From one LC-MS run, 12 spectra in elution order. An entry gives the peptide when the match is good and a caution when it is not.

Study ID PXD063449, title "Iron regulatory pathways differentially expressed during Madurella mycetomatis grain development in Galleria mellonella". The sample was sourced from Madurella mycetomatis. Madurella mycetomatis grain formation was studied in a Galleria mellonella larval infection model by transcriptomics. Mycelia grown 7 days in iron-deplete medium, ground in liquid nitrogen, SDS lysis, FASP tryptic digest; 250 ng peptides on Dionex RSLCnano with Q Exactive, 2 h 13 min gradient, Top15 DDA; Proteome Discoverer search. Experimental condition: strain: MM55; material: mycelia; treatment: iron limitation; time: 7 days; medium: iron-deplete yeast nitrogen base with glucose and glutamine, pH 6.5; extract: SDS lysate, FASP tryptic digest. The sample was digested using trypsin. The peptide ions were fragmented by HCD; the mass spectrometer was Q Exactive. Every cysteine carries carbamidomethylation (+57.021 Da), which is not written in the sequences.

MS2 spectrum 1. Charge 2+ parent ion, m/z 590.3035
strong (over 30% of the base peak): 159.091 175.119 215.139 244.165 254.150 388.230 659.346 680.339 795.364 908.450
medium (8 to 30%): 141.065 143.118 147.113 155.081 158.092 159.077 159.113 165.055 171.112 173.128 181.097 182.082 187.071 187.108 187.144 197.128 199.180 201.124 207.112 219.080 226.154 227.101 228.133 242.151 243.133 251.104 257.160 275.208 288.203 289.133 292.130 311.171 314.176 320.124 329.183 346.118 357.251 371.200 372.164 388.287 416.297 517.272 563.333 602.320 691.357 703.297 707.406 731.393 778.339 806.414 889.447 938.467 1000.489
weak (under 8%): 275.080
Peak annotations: 175.119 = y1 +R; 388.230 = y4 +GGV; 517.272 = y5 +E; 680.339 = y6 +Y; 795.364 = y7 +D; 908.450 = y8 +I; 159.077 = b2 +GT; 158.092 = y1-NH3; 257.160 = y2-NH3; 371.200 = y4-NH3; 778.339 = y7-NH3; 141.065 = b2-H2O; 254.150 = b3-H2O; 244.165 = a3; 187.071 = int(EG); 187.144 = int(TI-CO); 197.128 = int(TI-H2O); 215.139 = int(TI)
Rank 1: GTIIDYEGGVR (99%)
Termini: one end was not made by the enzyme

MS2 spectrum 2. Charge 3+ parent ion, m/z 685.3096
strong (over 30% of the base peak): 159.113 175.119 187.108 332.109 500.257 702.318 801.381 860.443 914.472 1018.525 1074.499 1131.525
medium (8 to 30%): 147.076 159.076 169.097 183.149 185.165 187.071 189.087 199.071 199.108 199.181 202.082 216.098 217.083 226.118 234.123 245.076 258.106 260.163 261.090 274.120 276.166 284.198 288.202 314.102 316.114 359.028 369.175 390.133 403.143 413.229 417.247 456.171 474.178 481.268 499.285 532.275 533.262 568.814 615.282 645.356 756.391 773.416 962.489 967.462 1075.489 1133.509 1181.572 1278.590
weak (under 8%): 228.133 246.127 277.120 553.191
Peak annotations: 175.119 = y1 +R; 276.166 = y2 +T; 413.229 = y3 +H; 500.257 = y4 +S; 615.282 = y5 +D; 702.318 = y6 +S; 801.381 = y7 +V; 914.472 = y8 +I; 1074.499 = y9 +C; 1131.525 = y10 +G; 1278.590 = y11 +F; 187.108 = b2 +VS; 169.097 = b2-H2O; 159.113 = a2; 159.076 = int(AS); 187.071 = int(DA); 189.087 = int(SE-CO); 199.071 = int(SE-H2O); 202.082 = int(SN); 217.083 = int(SE); 245.076 = int(ED); 246.127 = int(CI-CO); 274.120 = int(CI); 316.114 = int(EDA); 332.109 = int(SED); 403.143 = int(SEDA)
Rank 1: VSEDAASNFGCIVSDSHTR as its M+2 isotope (99%)

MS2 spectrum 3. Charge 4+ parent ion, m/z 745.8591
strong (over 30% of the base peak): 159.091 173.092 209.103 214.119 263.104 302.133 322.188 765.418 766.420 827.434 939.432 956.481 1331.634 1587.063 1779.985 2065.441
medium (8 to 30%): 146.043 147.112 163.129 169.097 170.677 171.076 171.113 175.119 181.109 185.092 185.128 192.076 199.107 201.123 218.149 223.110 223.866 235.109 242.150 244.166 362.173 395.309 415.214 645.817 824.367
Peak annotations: 147.112 = y1 +K; 218.149 = y2 +A; 827.434 = y7; 956.481 = y8 +E; 209.103 = b2 +AH; 322.188 = b3 +L; 201.123 = y2-NH3; 939.432 = y8-NH3; 824.367 = b15-NH3^2; 181.109 = a2; 159.091 = imm W
Rank 1: AHLTTVQNHKDTCSAATWETMLTYAK as its M+2 isotope (55%)

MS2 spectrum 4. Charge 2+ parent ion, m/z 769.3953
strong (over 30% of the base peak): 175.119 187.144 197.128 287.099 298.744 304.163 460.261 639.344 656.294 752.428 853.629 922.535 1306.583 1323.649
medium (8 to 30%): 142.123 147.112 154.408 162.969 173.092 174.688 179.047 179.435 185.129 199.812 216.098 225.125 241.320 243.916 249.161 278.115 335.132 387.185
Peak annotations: 175.119 = y1 +R; 639.344 = y5; 752.428 = y6 +I; 922.535 = y8 +GL; 1323.649 = y12; 387.185 = b4; 197.128 = b2-H2O; 187.144 = a2; 287.099 = int(GDN)
Rank 1: LTGDNDGLIYVTTR (90%)
Termini: one end was not made by the enzyme

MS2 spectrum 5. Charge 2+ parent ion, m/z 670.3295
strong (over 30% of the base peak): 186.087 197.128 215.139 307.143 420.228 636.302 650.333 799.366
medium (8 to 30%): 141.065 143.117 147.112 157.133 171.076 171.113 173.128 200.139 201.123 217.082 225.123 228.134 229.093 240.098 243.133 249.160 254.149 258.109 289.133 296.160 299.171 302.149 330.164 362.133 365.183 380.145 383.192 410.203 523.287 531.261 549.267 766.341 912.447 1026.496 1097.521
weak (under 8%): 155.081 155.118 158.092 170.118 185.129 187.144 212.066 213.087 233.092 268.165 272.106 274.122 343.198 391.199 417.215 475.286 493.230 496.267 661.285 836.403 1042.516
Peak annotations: 147.112 = y1 +K; 307.143 = y2 +C; 420.228 = y3 +L; 549.267 = y4 +E; 636.302 = y5 +S; 799.366 = y6 +Y; 912.447 = y7 +L; 1026.496 = y8 +N; 1097.521 = y9 +A; 243.133 = b2 +EL; 289.133 = y2-H2O; 531.261 = y4-H2O; 225.123 = b2-H2O; 296.160 = b3-H2O; 410.203 = b4-H2O; 523.287 = b5-H2O; 215.139 = a2; 157.133 = int(LA-CO); 158.092 = int(AN-CO); 185.129 = int(LA); 186.087 = int(AN); 200.139 = int(NL-CO); 217.082 = int(SE); 228.134 = int(NL); 274.122 = int(LC); 299.171 = int(LAN); 330.164 = int(SEL); 362.133 = int(YSE-H2O); 380.145 = int(YSE); 391.199 = int(NLY); 493.230 = int(LYSE)
Rank 1: ELANLYSELCK (99%)
Termini: one end was not made by the enzyme

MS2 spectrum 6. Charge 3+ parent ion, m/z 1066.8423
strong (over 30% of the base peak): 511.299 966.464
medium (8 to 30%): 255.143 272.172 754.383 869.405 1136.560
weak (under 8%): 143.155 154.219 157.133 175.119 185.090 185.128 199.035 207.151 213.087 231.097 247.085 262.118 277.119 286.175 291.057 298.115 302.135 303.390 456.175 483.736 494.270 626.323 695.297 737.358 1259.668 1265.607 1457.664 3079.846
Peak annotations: 175.119 = y1 +R; 272.172 = y2 +P; 511.299 = y5 +PAA; 626.323 = y6 +D; 754.383 = y7 +Q; 869.405 = y8 +D; 966.464 = y9 +P; 483.736 = y9^2; 1136.560 = y11 +AV; 1265.607 = y12 +E; 185.128 = b2 +AI; 286.175 = b3 +T; 1457.664 = b14; 255.143 = y2-NH3; 494.270 = y5-NH3; 737.358 = y7-NH3; 157.133 = a2; 185.090 = int(PD-CO); 213.087 = int(PD); 231.097 = int(TE); 262.118 = int(NF); 277.119 = int(FE); 302.135 = int(TEA); 456.175 = int(PDQD)
Rank 1: AITEATFQQHGGTDLTNFEAVPDQDPAAPR as its M+1 isotope (90%)

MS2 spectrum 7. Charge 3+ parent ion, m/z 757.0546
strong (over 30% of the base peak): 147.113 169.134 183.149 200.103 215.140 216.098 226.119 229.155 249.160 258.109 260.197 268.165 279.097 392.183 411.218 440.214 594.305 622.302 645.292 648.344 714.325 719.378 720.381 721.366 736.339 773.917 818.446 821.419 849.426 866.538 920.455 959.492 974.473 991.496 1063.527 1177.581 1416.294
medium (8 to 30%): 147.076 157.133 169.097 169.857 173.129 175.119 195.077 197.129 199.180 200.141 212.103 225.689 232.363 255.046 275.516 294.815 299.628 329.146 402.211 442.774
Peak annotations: 147.113 = y1 +K; 260.197 = y2 +I; 648.344 = y5 +QEM; 719.378 = y6 +A; 818.446 = y7 +V; 1063.527 = y10 +GGM; 622.302 = b7; 736.339 = b8 +N; 849.426 = b9 +I; 920.455 = b10 +A; 991.496 = b11 +A; 974.473 = b11-NH3; 594.305 = b13-H2O^2; 216.098 = int(TGG); 329.146 = int(AQE); 720.381 = y6 M+1
Rank 1: AGGGELHNIAALTGGMVAQEMIK as its M+1 isotope (99%)

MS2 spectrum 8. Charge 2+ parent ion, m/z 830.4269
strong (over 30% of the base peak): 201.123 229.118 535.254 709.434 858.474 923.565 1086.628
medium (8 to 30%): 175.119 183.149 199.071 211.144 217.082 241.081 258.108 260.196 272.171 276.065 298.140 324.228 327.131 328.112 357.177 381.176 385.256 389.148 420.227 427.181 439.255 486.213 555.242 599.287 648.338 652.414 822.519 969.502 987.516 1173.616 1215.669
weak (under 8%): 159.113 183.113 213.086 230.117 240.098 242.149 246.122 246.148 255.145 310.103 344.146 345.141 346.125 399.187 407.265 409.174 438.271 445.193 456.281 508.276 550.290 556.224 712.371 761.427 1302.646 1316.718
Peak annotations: 260.196 = y2 +IK; 420.227 = y3 +C; 535.254 = y4 +D; 648.338 = y5 +I; 761.427 = y6 +L; 858.474 = y7 +P; 987.516 = y8 +E; 1173.616 = y10 +SV; 229.118 = b2 +DL; 357.177 = b3 +Q; 969.502 = y8-H2O; 555.242 = b5-H2O; 556.224 = b5-NH3; 201.123 = a2; 183.149 = int(PL-CO); 199.071 = int(ES-H2O); 211.144 = int(PL); 217.082 = int(ES); 240.098 = int(QE-H2O); 242.149 = int(LQ); 258.108 = int(QE); 276.065 = int(DC); 324.228 = int(PLI); 327.131 = int(QES-H2O); 345.141 = int(QES); 389.148 = int(IDC); 439.255 = int(VEPL); 445.193 = int(ESVE); 599.287 = int(PLIDC); 712.371 = int(PLIDCI)
Rank 1: DLQESVEPLIDCIK as its M+1 isotope (90%)

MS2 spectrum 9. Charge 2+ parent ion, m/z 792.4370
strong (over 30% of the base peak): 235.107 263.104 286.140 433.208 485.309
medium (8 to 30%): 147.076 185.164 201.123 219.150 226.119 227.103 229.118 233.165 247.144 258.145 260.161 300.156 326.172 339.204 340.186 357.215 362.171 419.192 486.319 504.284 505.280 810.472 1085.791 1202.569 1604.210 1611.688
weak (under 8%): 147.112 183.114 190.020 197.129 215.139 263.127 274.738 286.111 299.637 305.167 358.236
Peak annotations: 147.112 = y1 +K; 485.309 = y4 +PQL; 810.472 = y7 +PEV; 263.104 = b2 +DF; 362.171 = b3 +V; 235.107 = a2; 300.156 = int(EAV); 326.172 = int(VPE); 339.204 = int(PQL)
Rank 1: DFVIEAVPEVPQLK (65%)

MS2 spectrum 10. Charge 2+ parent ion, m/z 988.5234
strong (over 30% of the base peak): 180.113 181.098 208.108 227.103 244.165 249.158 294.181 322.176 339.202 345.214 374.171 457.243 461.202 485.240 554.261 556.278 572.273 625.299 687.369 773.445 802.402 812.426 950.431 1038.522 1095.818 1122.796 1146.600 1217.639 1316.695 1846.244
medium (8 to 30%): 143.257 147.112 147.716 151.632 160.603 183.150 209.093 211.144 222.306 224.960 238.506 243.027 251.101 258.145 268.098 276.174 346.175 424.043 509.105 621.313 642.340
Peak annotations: 147.112 = y1 +K; 244.165 = y2 +P; 345.214 = y3 +T; 773.445 = y7; 1146.600 = y10 +PEF; 1217.639 = y11 +A; 1316.695 = y12 +V; 339.202 = b3 +QPI; 208.108 = b2-H2O; 209.093 = b2-NH3; 322.176 = b3-NH3; 485.240 = b4-NH3; 572.273 = b5-NH3; 812.426 = b8-H2O; 1038.522 = b10-H2O; 183.150 = int(PI-CO); 211.144 = int(PI); 227.103 = int(PE); 251.101 = int(YS); 258.145 = int(SAV); 374.171 = int(PEF); 461.202 = int(PEFS); 687.369 = int(PEFSLL)
Rank 1: QPIYSAVAPEFSLLDTPK (90%)
Termini: one end was not made by the enzyme

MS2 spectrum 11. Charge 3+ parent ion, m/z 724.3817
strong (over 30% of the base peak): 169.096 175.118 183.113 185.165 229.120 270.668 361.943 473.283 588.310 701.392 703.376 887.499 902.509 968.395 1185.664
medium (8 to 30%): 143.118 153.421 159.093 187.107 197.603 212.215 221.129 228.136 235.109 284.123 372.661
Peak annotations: 175.118 = y1 +R; 473.283 = y4 +NAI; 588.310 = y5 +D; 701.392 = y6 +I; 887.499 = y8 +SV; 1185.664 = y11 +ANL; 229.120 = b2 +LD; 169.096 = int(SV-H2O); 187.107 = int(SV); 228.136 = int(NL)
Rank 1: LDFTDAAHIANLSVIDNAIR as its M+2 isotope (90%)

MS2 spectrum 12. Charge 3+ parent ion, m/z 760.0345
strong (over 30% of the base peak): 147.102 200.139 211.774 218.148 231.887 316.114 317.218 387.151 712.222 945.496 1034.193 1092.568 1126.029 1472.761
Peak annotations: 218.148 = y2 +AK; 317.218 = y3 +V; 945.496 = y9; 1092.568 = y10 +F; 200.139 = y2-H2O; 316.114 = int(DEA); 387.151 = int(DEAA)
Rank 1: EMDNQELVNLFEDEAALVAK (60%)